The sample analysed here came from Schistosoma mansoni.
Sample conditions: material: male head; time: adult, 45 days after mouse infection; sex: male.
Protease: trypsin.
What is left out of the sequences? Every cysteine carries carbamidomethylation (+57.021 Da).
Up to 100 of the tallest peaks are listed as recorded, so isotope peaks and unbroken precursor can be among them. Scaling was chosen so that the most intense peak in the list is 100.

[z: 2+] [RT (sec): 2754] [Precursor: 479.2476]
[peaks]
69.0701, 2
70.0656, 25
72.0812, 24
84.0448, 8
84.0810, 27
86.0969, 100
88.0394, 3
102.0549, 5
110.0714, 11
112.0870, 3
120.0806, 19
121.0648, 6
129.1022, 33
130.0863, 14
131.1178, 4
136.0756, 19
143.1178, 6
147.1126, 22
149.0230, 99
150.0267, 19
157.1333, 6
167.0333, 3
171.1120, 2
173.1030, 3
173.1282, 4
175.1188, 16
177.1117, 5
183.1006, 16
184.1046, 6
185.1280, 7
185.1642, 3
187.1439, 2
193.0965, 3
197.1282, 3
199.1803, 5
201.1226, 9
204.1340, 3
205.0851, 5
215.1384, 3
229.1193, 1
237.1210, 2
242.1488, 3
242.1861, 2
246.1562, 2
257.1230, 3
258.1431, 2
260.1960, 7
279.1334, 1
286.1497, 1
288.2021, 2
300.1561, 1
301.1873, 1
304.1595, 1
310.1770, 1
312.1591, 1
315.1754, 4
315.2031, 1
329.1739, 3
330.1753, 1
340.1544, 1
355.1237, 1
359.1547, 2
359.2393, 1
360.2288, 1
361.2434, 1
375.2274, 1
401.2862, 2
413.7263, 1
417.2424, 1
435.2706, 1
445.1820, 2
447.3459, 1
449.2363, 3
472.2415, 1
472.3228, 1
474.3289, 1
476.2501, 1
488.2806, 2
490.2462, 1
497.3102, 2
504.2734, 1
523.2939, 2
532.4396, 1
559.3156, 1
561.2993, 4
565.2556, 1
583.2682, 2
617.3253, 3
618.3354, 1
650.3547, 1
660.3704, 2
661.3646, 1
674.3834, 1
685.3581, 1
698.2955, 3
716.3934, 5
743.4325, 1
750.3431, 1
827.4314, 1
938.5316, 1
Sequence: [-17.0265]-QDLKDDLK, probability 99%
Modifications: cyclisation to pyroglutamate on the N-terminus; Calculated mass: 956.4815 Da; Error: -0.9 ppm; Bonds covered: 5 of 7; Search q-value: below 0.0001; Precursor neutral mass: 956.481 Da; Order not fixed by the main ion series: Q1-L3
Peak labels: 147.1126 = y1 | 260.1960 = y2 | 375.2274 = y3 | 490.2462 = y4 | 340.1544 = b3 | 583.2682 = b5 | 698.2955 = b6 | 129.1022 = y1-H2O | 130.0863 = y1-NH3 | 242.1861 = y2-H2O | 472.2415 = y4-H2O | 565.2556 = b5-H2O | 84.0448 = a1 | 312.1591 = a3 | 359.1547 = int. KDD | 84.0810 = imm. K-NH3 | 86.0969 = imm. L/I | 88.0394 = imm. D